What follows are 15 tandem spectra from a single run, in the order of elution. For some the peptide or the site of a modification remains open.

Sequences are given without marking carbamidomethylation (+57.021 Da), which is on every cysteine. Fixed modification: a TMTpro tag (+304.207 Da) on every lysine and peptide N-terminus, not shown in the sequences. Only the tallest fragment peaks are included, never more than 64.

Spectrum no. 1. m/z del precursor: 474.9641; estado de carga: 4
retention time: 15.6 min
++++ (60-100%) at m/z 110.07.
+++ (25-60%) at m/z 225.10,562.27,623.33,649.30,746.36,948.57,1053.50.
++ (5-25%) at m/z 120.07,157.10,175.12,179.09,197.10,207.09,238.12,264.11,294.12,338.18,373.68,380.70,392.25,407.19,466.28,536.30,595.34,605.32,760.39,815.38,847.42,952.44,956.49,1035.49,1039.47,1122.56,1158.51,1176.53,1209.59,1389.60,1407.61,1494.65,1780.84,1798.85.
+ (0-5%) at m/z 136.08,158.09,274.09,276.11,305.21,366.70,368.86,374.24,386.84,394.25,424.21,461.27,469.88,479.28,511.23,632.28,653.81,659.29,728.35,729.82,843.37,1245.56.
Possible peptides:
1. SSGSHSHS(ph)PSSHYR - near certain, 99%
Observed mass: 1895.827 Da
Fragment annotation: immonium H at 110.07 | immonium Y at 136.08 | y1-NH3 at 158.09 | y1 at 175.12 | int(SH-CO) at 197.10 | int(SH-H2O) at 207.09 | int(SH) at 225.10 | y3 2+ at 238.12 | tag ion at 305.21 | y2 at 338.18 | y6 2+ at 373.68 | b5 2+ at 380.70 | b1 at 392.25 | b6 2+ at 424.21 | b2-H2O at 461.27 | b2 at 479.28 | b3 at 536.30 | y4 at 562.27 | a4 at 595.34 | b4-H2O at 605.32 | b4 at 623.33 | y5-NH3 at 632.28 | y5 at 649.30 | y6-H2O at 728.35 | y6 at 746.36 | b5 at 760.39 | y7-H3PO4 at 815.38 | b6 at 847.42 | y8-H3PO4 at 952.44 | y9-H3PO4 at 1039.47 | b8-H3PO4 at 1053.50 | y10-H3PO4 at 1176.53 | y13-H3PO4 at 1407.61

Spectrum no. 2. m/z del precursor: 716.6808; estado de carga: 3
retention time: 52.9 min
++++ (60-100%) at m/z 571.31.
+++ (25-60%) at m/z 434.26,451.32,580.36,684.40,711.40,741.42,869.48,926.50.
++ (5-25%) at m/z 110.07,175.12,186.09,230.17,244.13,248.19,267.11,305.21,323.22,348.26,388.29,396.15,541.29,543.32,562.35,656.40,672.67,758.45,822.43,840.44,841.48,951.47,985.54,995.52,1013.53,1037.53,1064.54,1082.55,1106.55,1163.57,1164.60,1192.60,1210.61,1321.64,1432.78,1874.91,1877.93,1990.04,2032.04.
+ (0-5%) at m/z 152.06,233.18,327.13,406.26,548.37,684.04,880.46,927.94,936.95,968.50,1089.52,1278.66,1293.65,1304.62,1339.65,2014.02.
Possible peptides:
1. EHLGQGSS(ph)QEMEK - near certain, 98%
Taxon: Rattus norvegicus
Observed mass: 2147.021 Da
Fragment annotation: immonium H at 110.07 | int(GQ) at 186.09 | tag ion at 305.21 | a1 at 406.26 | b1 at 434.26 | y1 at 451.32 | a2 at 543.32 | y2-H2O at 562.35 | b2 at 571.31 | y2 at 580.36 | a3 at 656.40 | b3 at 684.40 | y3 at 711.40 | b4 at 741.42 | y4-H2O at 822.43 | y4 at 840.44 | a5 at 841.48 | b5 at 869.48 | b6 at 926.50 | y5-NH3 at 951.47 | y5 at 968.50 | a7 at 985.54 | b7-H2O at 995.52 | b7 at 1013.53 | y6-H3PO4 at 1037.53 | b8-H3PO4 at 1082.55 | b9-H3PO4 at 1210.61 | b10-H3PO4 at 1339.65

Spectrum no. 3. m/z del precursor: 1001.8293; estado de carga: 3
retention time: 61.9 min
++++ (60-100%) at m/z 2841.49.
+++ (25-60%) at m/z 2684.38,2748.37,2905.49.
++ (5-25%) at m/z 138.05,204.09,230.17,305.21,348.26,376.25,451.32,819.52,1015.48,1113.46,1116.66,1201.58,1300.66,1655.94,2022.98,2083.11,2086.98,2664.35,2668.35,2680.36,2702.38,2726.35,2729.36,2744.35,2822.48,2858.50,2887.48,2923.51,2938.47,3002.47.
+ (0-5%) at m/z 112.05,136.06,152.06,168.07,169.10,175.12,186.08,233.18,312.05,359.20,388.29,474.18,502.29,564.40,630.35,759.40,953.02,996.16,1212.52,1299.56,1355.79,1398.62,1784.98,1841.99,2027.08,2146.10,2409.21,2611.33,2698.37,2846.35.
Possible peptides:
1. AGS(ph)QEGASM(ox)EGSRPAAPAEPGTLK - very likely, 90%
Taxon: Rattus norvegicus
Observed mass: 3002.466 Da
Fragment annotation: tag ion at 305.21 | a1 at 348.26 | b1 at 376.25 | y1 at 451.32 | b3-H3PO4 at 502.29 | y2 at 564.40 | b4-H3PO4 at 630.35 | b5-H3PO4 at 759.40 | y5 at 819.52 | precursor-NH3 3+ at 996.16 | y8 at 1116.66 | y11 at 1355.79 | y14 at 1655.94 | y15 at 1784.98 | y19-CH4SO at 2083.11 | b19-H3PO4 at 2086.98

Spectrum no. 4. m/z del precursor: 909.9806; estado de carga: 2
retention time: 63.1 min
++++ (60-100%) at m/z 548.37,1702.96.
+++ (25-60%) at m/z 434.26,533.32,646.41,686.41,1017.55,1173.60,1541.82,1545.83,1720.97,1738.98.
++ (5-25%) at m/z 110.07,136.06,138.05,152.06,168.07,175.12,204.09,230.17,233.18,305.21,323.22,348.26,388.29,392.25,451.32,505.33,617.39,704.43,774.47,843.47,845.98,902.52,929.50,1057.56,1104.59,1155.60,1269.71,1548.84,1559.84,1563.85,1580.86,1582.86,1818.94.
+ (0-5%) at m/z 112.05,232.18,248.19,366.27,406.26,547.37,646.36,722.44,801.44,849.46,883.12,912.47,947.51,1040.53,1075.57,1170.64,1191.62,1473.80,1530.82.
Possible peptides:
1. EVIQQDSS(ph)PK - near certain, 99%
Taxon: Rattus norvegicus
Observed mass: 1817.947 Da
Fragment annotation: tag ion at 305.21 | a1 at 406.26 | b1 at 434.26 | y1 at 451.32 | a2 at 505.33 | b2 at 533.32 | y2 at 548.37 | y3-H3PO4 at 617.39 | b3 at 646.41 | y4-H3PO4 at 704.43 | b4 at 774.47 | b5 at 902.52 | y6-H3PO4 at 947.51 | b6 at 1017.55 | y7-H3PO4 at 1075.57 | b7 at 1104.59 | b8-H3PO4 at 1173.60 | precursor at 1818.94

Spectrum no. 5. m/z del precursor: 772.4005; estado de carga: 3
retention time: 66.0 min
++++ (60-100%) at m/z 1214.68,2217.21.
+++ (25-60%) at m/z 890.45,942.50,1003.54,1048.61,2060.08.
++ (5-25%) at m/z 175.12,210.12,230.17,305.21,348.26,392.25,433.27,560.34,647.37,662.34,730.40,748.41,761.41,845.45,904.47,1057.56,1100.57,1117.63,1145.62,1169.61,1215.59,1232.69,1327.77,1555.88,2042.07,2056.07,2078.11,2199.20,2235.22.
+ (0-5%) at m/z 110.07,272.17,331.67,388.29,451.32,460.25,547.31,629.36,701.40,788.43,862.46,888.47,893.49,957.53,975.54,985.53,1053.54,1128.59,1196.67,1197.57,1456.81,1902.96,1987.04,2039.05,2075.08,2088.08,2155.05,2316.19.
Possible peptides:
1. QNDVEIPS(ph)PTQKDR - near certain, 99%
Observed mass: 2314.180 Da
Fragment annotation: y1 at 175.12 | tag ion at 305.21 | b1 at 433.27 | b2 at 547.31 | b3 at 662.34 | b4 at 761.41 | a5 at 862.46 | b5 at 890.45 | a6 at 975.54 | b6-H2O at 985.53 | b6 at 1003.54 | y6 at 1048.61 | y7-H3PO4 at 1117.63 | b8-H3PO4 at 1169.61 | y8-H3PO4 at 1214.68 | y9-H3PO4 at 1327.77 | y10-H3PO4 at 1456.81 | y11-H3PO4 at 1555.88

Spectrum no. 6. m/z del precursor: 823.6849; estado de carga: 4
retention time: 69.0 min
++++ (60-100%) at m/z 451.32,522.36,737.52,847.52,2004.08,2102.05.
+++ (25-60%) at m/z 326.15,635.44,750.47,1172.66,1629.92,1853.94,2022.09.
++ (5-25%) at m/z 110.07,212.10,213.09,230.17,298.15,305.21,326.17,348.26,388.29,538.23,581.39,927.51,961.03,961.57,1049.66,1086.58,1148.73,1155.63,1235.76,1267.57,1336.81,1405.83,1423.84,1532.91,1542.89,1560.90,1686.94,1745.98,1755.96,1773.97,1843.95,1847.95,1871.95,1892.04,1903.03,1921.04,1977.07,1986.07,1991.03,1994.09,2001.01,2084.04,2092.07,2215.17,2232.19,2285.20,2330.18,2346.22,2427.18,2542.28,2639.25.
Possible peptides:
1. KPNTVSTSHS(ph)GSFTPNNPDLAK - likely, 75%
2. KPNTVSTSHSGS(ph)FTPNNPDLAK - long shot, 25%
Positional isomers that this scan does not fully resolve.
Taxon: Rattus norvegicus
Observed mass: 3290.710 Da
Fragment annotation for the first candidate: immonium H at 110.07 | int(PN) at 212.10 | int(PD) at 213.09 | tag ion at 305.21 | int(TSH) at 326.15 | int(PDL) at 326.17 | y1 at 451.32 | y2 at 522.36 | int(PNNPD) at 538.23 | y3 at 635.44 | b1 at 737.52 | y4 at 750.47 | y5 at 847.52 | b13-H3PO4 2+ at 961.03 | b4 at 1049.66 | b5 at 1148.73 | y8-NH3 at 1155.63 | y8 at 1172.66 | b6 at 1235.76 | b7 at 1336.81 | b8-H2O at 1405.83 | b8 at 1423.84 | a9 at 1532.91 | b9-H2O at 1542.89 | b9 at 1560.90 | b10-H3PO4 at 1629.92 | b11-H3PO4 at 1686.94 | b12-H3PO4 at 1773.97 | a12 at 1843.95 | b12-H2O at 1853.94 | b12 at 1871.95 | b13-H3PO4 at 1921.04 | b13-H2O at 2001.01 | b14-H3PO4 at 2022.09 | b14-H2O at 2102.05 | b17-H2O at 2427.18 | b18 at 2542.28 | b19-H2O at 2639.25

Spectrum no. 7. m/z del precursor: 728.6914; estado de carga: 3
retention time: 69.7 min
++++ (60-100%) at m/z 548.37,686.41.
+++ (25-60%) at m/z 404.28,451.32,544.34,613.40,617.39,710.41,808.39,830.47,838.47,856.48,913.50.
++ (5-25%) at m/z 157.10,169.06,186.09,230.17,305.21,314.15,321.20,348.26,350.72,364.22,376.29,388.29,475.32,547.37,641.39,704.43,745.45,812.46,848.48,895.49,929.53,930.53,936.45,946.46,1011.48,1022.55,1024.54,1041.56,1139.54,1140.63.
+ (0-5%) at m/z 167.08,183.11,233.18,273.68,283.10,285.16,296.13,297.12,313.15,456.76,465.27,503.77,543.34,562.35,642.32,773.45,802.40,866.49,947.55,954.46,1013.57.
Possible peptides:
1. VAS(ph)PSQGQVGSSS(ph)PK - very likely, 95%
Taxon: Rattus norvegicus
Observed mass: 2183.052 Da
Fragment annotation: int(VG) at 157.10 | int(QG) at 186.09 | int(GQV) at 285.16 | tag ion at 305.21 | int(PSQ) at 313.15 | int(QGQ) at 314.15 | a1 at 376.29 | b1 at 404.28 | y1 at 451.32 | b2 at 475.32 | b3-H3PO4 at 544.34 | y2 at 548.37 | y3-H3PO4 at 617.39 | b4-H3PO4 at 641.39 | b3 at 642.32 | y4-H3PO4 at 704.43 | y4 at 802.40 | b5-H2O at 808.39 | y6-H3PO4 at 848.48 | b6-H3PO4 at 856.48 | b7-H3PO4 at 913.50 | b6-H2O at 936.45 | y6 at 946.46 | y7-H3PO4 at 947.55 | b6 at 954.46 | b7 at 1011.48 | b8-H3PO4 at 1041.56 | b8 at 1139.54 | b9-H3PO4 at 1140.63

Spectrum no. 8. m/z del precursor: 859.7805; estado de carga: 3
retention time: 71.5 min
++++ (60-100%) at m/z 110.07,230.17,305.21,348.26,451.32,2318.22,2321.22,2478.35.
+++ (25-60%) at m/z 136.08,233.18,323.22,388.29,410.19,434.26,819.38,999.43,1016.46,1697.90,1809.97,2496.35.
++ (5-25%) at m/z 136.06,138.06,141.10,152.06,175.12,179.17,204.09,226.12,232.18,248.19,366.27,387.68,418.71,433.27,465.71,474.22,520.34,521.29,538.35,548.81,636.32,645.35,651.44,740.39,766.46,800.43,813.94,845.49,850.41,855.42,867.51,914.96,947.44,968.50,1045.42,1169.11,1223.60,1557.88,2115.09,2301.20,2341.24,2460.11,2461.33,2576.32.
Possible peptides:
1. QET(ph)ENKYETDLSK - very likely, 85%
2. QETENKY(ph)ETDLSK - long shot, 5%
Positional isomers that this scan does not fully resolve.
Observed mass: 2576.320 Da
Fragment annotation for the first candidate: immonium Y at 136.08 | tag ion at 305.21 | b1 at 433.27 | y5 2+ at 434.26 | y1 at 451.32 | y2-H2O at 520.34 | y2 at 538.35 | b3-H3PO4 at 645.35 | y3 at 651.44 | y4 at 766.46 | y5 at 867.51 | b10-H3PO4 2+ at 914.96

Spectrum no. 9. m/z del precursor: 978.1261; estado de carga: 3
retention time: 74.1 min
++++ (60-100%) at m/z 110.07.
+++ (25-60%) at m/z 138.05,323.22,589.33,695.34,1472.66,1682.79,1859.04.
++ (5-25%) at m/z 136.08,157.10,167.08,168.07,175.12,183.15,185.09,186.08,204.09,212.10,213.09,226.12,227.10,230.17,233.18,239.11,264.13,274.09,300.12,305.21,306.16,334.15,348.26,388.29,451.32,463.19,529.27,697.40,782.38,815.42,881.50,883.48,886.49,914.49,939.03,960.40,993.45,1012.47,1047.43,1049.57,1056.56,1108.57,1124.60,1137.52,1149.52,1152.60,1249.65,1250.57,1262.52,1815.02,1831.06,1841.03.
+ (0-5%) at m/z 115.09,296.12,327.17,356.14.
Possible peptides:
1. SNT(ph)PEVHTPLPISQSPENESNDR - likely, 75%
2. S(ph)NTPEVHTPLPISQSPENESNDR - long shot, 25%
Positional isomers that this scan does not fully resolve.
Taxon: Rattus norvegicus
Observed mass: 2931.356 Da
Fragment annotation for the first candidate: immonium H at 110.07 | int(SP-CO) at 157.10 | int(SP-H2O) at 167.08 | y1 at 175.12 | int(SP) at 185.09 | int(PE) at 227.10 | int(HT) at 239.11 | tag ion at 305.21 | b3-H3PO4 at 589.33 | b5-H3PO4 at 815.42 | b6-H3PO4 at 914.49 | y8 at 960.40 | b6 at 1012.47 | y9 at 1047.43 | b7 at 1149.52 | b8-H3PO4 at 1152.60 | b9-H3PO4 at 1249.65 | b8 at 1250.57 | y11 at 1262.52 | y13 at 1472.66 | y15 at 1682.79

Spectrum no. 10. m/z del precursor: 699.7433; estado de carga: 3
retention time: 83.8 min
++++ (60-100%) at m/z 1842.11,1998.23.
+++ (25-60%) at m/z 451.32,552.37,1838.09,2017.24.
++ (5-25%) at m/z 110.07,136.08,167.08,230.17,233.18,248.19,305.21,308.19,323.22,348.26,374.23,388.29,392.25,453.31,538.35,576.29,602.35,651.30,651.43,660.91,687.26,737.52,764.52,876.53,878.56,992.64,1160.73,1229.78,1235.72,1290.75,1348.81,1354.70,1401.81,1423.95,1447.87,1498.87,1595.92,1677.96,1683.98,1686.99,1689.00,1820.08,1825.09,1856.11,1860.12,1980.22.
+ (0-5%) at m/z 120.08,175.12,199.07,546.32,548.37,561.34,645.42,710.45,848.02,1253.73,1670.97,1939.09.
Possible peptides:
1. SS(ph)DKLNLVTK - very likely, 90%
2. S(ph)SDKLNLVTK - long shot, 10%
Positional isomers that this scan does not fully resolve.
Observed mass: 2096.208 Da
Fragment annotation for the first candidate: tag ion at 305.21 | b1 at 392.25 | y1 at 451.32 | y2 at 552.37 | b5-H3PO4 2+ at 561.34 | b3-H3PO4 at 576.29 | y3 at 651.43 | y4 at 764.52 | y5 at 878.56 | b6-H3PO4 at 1235.72 | b7-H3PO4 at 1348.81 | y7 at 1423.95 | b8-H3PO4 at 1447.87

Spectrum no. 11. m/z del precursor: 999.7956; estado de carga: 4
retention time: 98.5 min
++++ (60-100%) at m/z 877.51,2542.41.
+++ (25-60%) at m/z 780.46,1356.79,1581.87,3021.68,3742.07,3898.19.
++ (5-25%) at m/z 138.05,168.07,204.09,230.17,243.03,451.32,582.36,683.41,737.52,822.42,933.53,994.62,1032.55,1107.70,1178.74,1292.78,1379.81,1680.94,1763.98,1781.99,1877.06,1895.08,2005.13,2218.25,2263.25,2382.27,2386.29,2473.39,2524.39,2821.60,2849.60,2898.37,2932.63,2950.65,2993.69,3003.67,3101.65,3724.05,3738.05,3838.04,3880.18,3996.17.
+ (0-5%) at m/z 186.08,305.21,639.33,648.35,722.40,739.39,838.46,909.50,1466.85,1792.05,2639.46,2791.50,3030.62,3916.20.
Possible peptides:
1. KQELANSSDVTLPDRPLS(ph)PPLTAPPTMK - near certain, 99%
Taxon: Rattus norvegicus
Observed mass: 3995.153 Da
Fragment annotation: tag ion at 305.21 | y1 at 451.32 | y2 at 582.36 | y3 at 683.41 | b1 at 737.52 | y4 at 780.46 | y5 at 877.51 | b3 at 994.62 | b4 at 1107.70 | b5 at 1178.74 | b6 at 1292.78 | y10 at 1356.79 | b7 at 1379.81 | b8 at 1466.85 | b9 at 1581.87 | b10 at 1680.94 | b11-H2O at 1763.98 | b11 at 1781.99 | y14-H3PO4 at 1792.05 | b12-H2O at 1877.06 | b12 at 1895.08 | y18-H3PO4 at 2218.25 | b15 at 2263.25 | b17 at 2473.39 | b18-H3PO4 at 2542.41 | b19-H3PO4 at 2639.46 | y24-H3PO4 at 2791.50 | b21-H3PO4 at 2849.60 | b22-H3PO4 at 2950.65 | b23-H3PO4 at 3021.68 | b22-H2O at 3030.62 | b23-H2O at 3101.65 | precursor at 3996.17

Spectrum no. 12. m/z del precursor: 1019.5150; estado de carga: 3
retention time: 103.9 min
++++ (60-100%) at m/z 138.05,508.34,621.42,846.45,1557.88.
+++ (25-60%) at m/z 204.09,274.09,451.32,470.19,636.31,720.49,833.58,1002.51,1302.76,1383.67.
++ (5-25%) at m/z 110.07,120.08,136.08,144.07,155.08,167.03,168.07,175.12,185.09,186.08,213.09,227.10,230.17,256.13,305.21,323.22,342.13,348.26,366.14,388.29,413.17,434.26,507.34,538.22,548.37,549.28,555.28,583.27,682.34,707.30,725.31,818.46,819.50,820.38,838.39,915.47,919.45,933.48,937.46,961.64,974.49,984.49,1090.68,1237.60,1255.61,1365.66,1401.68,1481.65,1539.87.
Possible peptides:
1. EDSPLSS(ph)PSSQPGTPDEQLVLGK - very likely, 90%
Taxon: Rattus norvegicus
Observed mass: 3055.523 Da
Fragment annotation: int(PG) at 155.08 | int(SP) at 185.09 | int(PD) at 213.09 | int(PGT) at 256.13 | tag ion at 305.21 | int(PDE) at 342.13 | b1 at 434.26 | y1 at 451.32 | int(PDEQ) at 470.19 | y2 at 508.34 | b2 at 549.28 | int(PDEQL) at 583.27 | y3 at 621.42 | b3 at 636.31 | int(PDEQLV) at 682.34 | y4 at 720.49 | a5 at 818.46 | y5 at 833.58 | b5 at 846.45 | b6-H2O at 915.47 | b6 at 933.48 | y6 at 961.64 | b7-H3PO4 at 1002.51 | y7 at 1090.68 | y9 at 1302.76 | b11-H3PO4 at 1401.68 | b11-H2O at 1481.65 | y12-H2O at 1539.87 | y12 at 1557.88

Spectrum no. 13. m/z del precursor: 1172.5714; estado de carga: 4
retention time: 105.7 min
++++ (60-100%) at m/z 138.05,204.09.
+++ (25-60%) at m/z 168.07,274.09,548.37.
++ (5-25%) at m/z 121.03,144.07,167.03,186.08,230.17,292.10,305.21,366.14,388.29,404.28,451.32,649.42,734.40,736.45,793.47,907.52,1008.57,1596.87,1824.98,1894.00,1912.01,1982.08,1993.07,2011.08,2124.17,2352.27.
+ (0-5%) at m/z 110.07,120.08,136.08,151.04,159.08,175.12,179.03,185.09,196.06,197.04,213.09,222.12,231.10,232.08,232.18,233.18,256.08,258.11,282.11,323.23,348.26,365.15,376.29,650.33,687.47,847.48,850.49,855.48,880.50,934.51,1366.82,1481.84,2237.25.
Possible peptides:
1. VNSEISKDDLDSVILDSEGTS(ph)PDAQEDMTGNSTPK - likely, 70%
2. VNSEISKDDLDSVILDS(ph)EGTSPDAQEDMTGNSTPK - long shot, 15%
3. VNSEISKDDLDSVILDSEGT(ph)SPDAQEDMTGNSTPK - long shot, 10%
Positional isomers that this scan does not fully resolve.
Observed mass: 4686.256 Da
Fragment annotation for the first candidate: tag ion at 305.21 | a1 at 376.29 | b1 at 404.28 | y1 at 451.32 | y2 at 548.37 | y3 at 649.42 | b4 at 734.40 | y4 at 736.45 | b5 at 847.48 | y5 at 850.49 | b10 2+ at 855.48 | y6 at 907.52 | b6 at 934.51 | y7 at 1008.57 | b7 at 1366.82 | b8 at 1481.84 | b9 at 1596.87 | b11 at 1824.98 | b12-H2O at 1894.00 | b12 at 1912.01 | b13-H2O at 1993.07 | b13 at 2011.08 | b14 at 2124.17 | b15 at 2237.25 | b16 at 2352.27

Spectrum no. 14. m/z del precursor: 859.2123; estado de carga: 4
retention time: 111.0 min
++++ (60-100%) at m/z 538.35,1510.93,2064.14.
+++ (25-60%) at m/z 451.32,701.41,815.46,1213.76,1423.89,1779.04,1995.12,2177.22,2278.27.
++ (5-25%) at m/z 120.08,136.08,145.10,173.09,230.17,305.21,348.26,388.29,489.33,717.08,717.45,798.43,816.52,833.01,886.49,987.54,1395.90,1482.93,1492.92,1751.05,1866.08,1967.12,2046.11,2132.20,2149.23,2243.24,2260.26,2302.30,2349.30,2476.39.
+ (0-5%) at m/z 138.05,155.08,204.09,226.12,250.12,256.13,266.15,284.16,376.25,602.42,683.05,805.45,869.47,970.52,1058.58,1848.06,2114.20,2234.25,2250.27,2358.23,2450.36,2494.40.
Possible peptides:
1. ALLDVLQRPLSPGNSES(ph)LTATANYSK - likely, 70%
2. ALLDVLQRPLSPGNSESLT(ph)ATANYSK - long shot, 15%
3. ALLDVLQRPLSPGNS(ph)ESLTATANYSK - long shot, 10%
Positional isomers that this scan does not fully resolve.
Taxon: Rattus norvegicus
Observed mass: 3432.820 Da
Fragment annotation for the first candidate: immonium Y at 136.08 | int(TA-CO) at 145.10 | int(PG) at 155.08 | int(TA) at 173.09 | tag ion at 305.21 | a1 at 348.26 | b1 at 376.25 | y1 at 451.32 | b2 at 489.33 | y2 at 538.35 | b3 at 602.42 | y3 at 701.41 | b4 at 717.45 | y4-NH3 at 798.43 | y4 at 815.46 | b5 at 816.52 | b13 2+ at 833.01 | y5-NH3 at 869.47 | y5 at 886.49 | y6-NH3 at 970.52 | y6 at 987.54 | y7 at 1058.58 | b8 at 1213.76 | a10 at 1395.90 | b10 at 1423.89 | a11 at 1482.93 | b11-H2O at 1492.92 | b11 at 1510.93 | a14 at 1751.05 | b14 at 1779.04 | b15-H2O at 1848.06 | b15 at 1866.08 | a16 at 1967.12 | b16 at 1995.12 | b17-H3PO4 at 2064.14 | b18-H3PO4 at 2177.22 | b19-H3PO4 at 2278.27 | b20-H3PO4 at 2349.30 | b19-H2O at 2358.23 | b21-H3PO4 at 2450.36

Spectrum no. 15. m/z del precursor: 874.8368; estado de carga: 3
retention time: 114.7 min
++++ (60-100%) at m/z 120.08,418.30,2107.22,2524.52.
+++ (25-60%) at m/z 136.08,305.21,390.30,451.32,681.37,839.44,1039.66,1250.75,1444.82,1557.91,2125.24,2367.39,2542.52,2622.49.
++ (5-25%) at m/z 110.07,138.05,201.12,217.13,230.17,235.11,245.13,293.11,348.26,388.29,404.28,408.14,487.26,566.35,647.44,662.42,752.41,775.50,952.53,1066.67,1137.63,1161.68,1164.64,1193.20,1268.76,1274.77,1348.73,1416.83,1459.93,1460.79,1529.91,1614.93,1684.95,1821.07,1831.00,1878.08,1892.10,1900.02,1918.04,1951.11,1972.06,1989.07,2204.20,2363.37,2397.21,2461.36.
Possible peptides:
1. IPFLESLGLPSPPRS(ph)PVK - very likely, 90%
Observed mass: 2621.489 Da
Fragment annotation: immonium F at 120.08 | tag ion at 305.21 | a1 at 390.30 | b1 at 418.30 | y1 at 451.32 | int(PFLE) at 487.26 | y3 at 647.44 | b3 at 662.42 | b4 at 775.50 | y5-H2O at 952.53 | y7-H3PO4 at 1066.67 | b8 at 1161.68 | y7 at 1164.64 | y9-H3PO4 at 1250.75 | b9 at 1274.77 | y9 at 1348.73 | b15-H3PO4 at 1878.08 | y17-H3PO4 at 2107.22 | precursor at 2622.49

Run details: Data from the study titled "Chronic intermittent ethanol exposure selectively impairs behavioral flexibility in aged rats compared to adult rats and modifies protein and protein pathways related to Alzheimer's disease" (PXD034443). The origin of the sample is Rattus norvegicus. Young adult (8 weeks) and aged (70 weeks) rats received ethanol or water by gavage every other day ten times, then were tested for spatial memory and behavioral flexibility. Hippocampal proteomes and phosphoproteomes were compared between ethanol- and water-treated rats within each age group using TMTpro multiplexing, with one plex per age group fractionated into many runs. The sample: material: hippocampus; time: aged (70 weeks old at start); extract: phosphopeptide enrichment; tmt mix: ethanol gavage and water gavage rats; fraction: 5. The digesting enzyme was trypsin. Instrument for these spectra: Q Exactive HF.